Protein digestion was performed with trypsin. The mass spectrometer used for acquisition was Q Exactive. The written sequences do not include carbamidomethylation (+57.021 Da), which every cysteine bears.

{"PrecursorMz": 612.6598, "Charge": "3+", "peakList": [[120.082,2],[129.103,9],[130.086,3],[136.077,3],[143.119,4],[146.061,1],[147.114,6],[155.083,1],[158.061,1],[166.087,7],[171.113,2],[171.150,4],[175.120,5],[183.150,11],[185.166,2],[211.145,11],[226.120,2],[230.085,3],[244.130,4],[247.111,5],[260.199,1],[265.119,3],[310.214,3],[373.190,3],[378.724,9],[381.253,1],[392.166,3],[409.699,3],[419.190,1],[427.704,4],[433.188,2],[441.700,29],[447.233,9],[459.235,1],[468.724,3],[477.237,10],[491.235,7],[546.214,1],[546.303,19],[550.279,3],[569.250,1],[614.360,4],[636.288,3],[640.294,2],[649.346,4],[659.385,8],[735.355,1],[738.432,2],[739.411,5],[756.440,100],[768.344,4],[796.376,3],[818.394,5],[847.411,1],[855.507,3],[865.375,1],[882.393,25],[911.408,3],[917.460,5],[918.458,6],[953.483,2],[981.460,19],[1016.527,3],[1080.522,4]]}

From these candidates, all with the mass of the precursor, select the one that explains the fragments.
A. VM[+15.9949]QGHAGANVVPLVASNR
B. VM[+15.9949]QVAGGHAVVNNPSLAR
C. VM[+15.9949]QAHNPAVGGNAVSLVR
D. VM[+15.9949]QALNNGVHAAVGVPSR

Answer: A

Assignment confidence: 0.99
Matched peaks: y1 at 175.120, y4 at 447.233, y5 at 546.303, y6 at 659.385, y7 at 756.440, y7^2+ at 378.724, y8 at 855.507, b2 at 247.111, b5 at 569.250, b6 at 640.294, b8 at 768.344, b9 at 882.393, b9^2+ at 441.700, b10 at 981.460, b10^2+ at 491.235, b11 at 1080.522, y7-18 at 738.432, y7-17 at 739.411, b9-64 at 818.394, b9-17 at 865.375, b9-17^2+ at 433.188, b10-64 at 917.460, b11-64 at 1016.527, VA-28 internal at 143.119, VA internal at 171.113, PL-28 internal at 183.150, PL internal at 211.145, VPL internal at 310.214, PLVA internal at 381.253